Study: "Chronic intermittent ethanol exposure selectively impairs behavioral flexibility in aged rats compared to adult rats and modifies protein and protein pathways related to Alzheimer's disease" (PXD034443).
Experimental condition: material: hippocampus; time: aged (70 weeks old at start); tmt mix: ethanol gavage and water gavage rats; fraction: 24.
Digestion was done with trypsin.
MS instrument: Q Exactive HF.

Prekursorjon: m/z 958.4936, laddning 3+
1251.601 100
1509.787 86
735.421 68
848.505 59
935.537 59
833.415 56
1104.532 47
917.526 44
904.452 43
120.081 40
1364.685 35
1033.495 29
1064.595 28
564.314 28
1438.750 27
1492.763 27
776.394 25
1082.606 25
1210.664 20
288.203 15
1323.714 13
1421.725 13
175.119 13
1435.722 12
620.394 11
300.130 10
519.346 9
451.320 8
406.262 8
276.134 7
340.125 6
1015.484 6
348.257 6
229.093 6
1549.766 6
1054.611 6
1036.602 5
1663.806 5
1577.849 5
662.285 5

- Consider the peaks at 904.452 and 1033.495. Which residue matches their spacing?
  Spacing 129.043 -> glutamate (E), residue mass 129.043.

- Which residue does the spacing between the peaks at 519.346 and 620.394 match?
  That is a gap of 101.048, so it matches threonine (T) (residue mass 101.048).

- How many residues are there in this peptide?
  Residues: 23.

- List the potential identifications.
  {"(tmtpro)-TLTDISFQNNAIFAEAGPDFELR": 0.99}

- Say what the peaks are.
  120.08 Imm-F | 175.12 y1 | 229.09 internal NN | 276.13 internal FQ | 288.20 y2 | 300.13 internal NNA | 406.26 b1 | 519.35 b2 | 564.31 y4 | 620.39 b3 | 735.42 b4 | 776.39 y6 | 833.42 y7 | 848.51 b5 | 904.45 y8 | 917.53 b6-H2O | 935.54 b6 | 1015.48 y9-H2O | 1033.50 y9 | 1054.61 a7 | 1064.60 b7-H2O | 1082.61 b7 | 1104.53 y10 | 1210.66 b8 | 1251.60 y11 | 1364.69 y12 | 1421.73 b10-NH3 | 1435.72 y13 | 1438.75 b10 | 1492.76 b11-NH3 | 1509.79 b11 | 1549.77 y14 | 1663.81 y15

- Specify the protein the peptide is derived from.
  Rhotekin (Rtkn, Q6V7V2), residues 157 to 179.